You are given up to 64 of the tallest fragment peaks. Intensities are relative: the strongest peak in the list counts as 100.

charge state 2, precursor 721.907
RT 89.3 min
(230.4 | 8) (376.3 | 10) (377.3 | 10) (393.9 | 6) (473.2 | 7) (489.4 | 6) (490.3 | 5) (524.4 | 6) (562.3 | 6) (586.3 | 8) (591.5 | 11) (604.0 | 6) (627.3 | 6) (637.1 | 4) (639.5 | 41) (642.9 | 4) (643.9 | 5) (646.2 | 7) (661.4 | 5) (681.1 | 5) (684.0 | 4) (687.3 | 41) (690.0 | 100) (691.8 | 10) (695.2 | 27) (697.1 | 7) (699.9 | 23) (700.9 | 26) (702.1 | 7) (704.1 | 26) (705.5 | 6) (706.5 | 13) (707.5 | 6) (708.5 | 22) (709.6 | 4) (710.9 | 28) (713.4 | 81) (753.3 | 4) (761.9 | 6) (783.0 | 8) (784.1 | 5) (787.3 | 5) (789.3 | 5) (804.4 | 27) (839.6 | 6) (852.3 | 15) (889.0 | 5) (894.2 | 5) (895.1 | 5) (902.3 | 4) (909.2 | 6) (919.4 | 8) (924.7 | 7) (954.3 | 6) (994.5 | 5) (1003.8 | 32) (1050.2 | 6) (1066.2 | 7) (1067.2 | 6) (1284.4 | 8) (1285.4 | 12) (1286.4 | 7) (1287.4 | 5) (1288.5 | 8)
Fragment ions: 639.5: b3 | 804.4: y5 | 852.3: b5 | 591.5: y3 | 376.3: y1 | 919.4: y6 | 473.2: y2-NH3 | 524.4: b2 | 787.3: y5-NH3 | 753.3: b4
Suggested sequence: [TMT6plex]-FFDNVTNK[TMT6plex] (confidence 99%)
Mods: a TMT 6/10/11-plex tag on the N-terminus and a TMT 6/10/11-plex tag on K8; Elemental formula: C61[13C]8H105N13[15N]2O18; Theoretical neutral mass: 1441.7971 Da; Share of listed intensity explained: 17%; Bonds covered: 5 of 7; Species: Homo sapiens; Precursor neutral mass: 1441.799 Da

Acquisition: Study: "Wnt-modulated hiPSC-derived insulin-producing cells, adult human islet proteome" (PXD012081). Material from Homo sapiens was analysed. enzyme=trypsin. Instrument = Orbitrap Fusion; fragmentation = CID. Low-resolution MS/MS; allow 0.5 m/z on fragment masses.